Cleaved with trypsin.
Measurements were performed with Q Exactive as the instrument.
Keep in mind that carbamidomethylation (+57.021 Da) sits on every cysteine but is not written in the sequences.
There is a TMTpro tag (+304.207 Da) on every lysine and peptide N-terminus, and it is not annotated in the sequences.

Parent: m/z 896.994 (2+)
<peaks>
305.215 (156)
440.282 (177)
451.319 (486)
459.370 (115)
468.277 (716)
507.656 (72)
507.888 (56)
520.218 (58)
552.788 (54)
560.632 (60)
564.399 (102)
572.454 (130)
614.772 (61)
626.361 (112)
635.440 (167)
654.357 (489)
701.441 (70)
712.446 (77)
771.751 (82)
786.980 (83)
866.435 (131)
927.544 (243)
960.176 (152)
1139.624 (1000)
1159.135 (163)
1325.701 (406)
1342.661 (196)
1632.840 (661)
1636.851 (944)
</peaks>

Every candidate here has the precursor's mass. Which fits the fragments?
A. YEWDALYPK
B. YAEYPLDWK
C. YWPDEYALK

Answer: C (YWPDEYALK). Ion matches (b and y): 4 for A, 4 for B and 10 for C.

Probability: 0.99
Ion assignments: 305.215: whole tag | 440.282: a(1) | 451.319: y(1) | 468.277: b(1) | 564.399: y(2) | 626.361: a(2) | 635.440: y(3) | 654.357: b(2) | 866.435: b(4) | 927.544: y(5) | 1139.624: y(7) | 1325.701: y(8) | 1342.661: b(8)